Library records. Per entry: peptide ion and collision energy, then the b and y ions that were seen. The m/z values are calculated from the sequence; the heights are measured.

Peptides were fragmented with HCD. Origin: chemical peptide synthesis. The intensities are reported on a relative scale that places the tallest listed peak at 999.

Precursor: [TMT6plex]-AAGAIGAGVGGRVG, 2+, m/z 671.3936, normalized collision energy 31
301.207	40	b(1)
372.244	20	b(2)
500.303	30	b(4)
584.343	50	b(12)++
613.387	20	b(5)
633.878	20	b(13)++
670.409	10	b(6)
672.379	999	y(8)
729.400	20	y(9)
741.446	10	b(7)
798.467	20	b(8)
842.484	10	y(10)
897.536	10	b(9)
970.543	20	y(12)
1041.580	20	y(13)

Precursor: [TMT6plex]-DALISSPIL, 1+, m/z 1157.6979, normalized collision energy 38
245.186	10	y(2)
342.239	40	y(3)
345.197	300	b(1)
416.234	719	b(2)
529.318	999	b(3)
642.402	370	b(4)
729.434	230	b(5)
816.466	80	b(6)

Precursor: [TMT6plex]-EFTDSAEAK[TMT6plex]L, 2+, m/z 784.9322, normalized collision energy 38
359.213	949	b(1)
489.360	370	y(2)
506.281	360	b(2)
560.397	549	y(3)
607.329	200	b(3)
689.440	200	y(4)
719.385	330	b(9)++
722.356	999	b(4)
760.477	170	y(5)
809.388	240	b(5)
847.509	619	y(6)
880.425	270	b(6)
962.536	180	y(7)
1009.468	460	b(7)
1063.583	200	y(8)
1080.505	230	b(8)
1210.652	200	y(9)

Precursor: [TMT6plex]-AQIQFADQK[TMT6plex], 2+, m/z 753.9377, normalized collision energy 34
301.207	440	b(1)
376.276	260	y(1)
429.266	649	b(2)
504.334	999	y(2)
542.350	290	b(3)
619.361	130	y(3)
670.409	260	b(4)
690.398	160	y(4)
817.477	110	b(5)
837.467	150	y(5)
888.514	70	b(6)
965.525	120	y(6)
1003.541	300	b(7)
1078.609	80	y(7)
1131.600	40	b(8)
1206.668	50	y(8)

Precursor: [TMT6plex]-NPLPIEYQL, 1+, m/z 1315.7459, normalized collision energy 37
260.160	20	y(2)
344.213	999	b(1)
441.266	579	b(2)
554.350	450	b(3)
651.403	30	b(4)
764.487	40	b(5)
893.529	30	b(6)

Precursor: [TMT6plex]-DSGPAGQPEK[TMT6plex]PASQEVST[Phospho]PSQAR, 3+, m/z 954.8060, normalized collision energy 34
175.119	130	y(1)
246.156	60	y(2)
345.197	160	b(1)
374.215	40	y(3)
432.229	90	b(2)
461.247	30	y(4)
489.251	100	b(3)
558.299	999	y(5)
657.341	60	b(5)
713.391	549	b(10)++
714.362	90	b(6)
761.917	20	b(11)++
797.435	90	b(12)++
840.951	50	b(13)++
842.421	320	b(7)
904.981	100	b(14)++
939.473	20	b(8)
969.502	220	b(15)++
1010.999	50	y(16)++
1019.036	220	b(16)++
1062.552	60	b(17)++
1068.516	100	b(9)
1103.539	30	y(18)++
1425.774	30	b(10)
1437.637	30	y(13)

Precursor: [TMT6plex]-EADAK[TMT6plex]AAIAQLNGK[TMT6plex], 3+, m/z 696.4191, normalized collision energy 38
359.213	290	b(1)
376.276	180	y(1)
430.250	100	b(2)
433.297	370	y(2)
487.290	210	b(5)++
522.808	430	b(6)++
545.277	599	b(3)
547.340	519	y(3)
558.327	999	b(7)++
614.869	549	b(8)++
616.314	70	b(4)
650.387	410	b(9)++
660.424	310	y(4)
714.417	400	b(10)++
736.472	30	y(10)++
770.959	80	b(11)++
771.990	260	y(11)++
788.483	170	y(5)
827.980	70	b(12)++
829.504	30	y(12)++
856.491	20	b(13)++
859.520	290	y(6)
865.022	60	y(13)++
972.604	80	y(7)
973.572	60	b(5)
1043.641	70	y(8)
1044.609	60	b(6)
1114.678	60	y(9)
1115.646	70	b(7)
1228.730	30	b(8)
1299.767	20	b(9)
1427.826	10	b(10)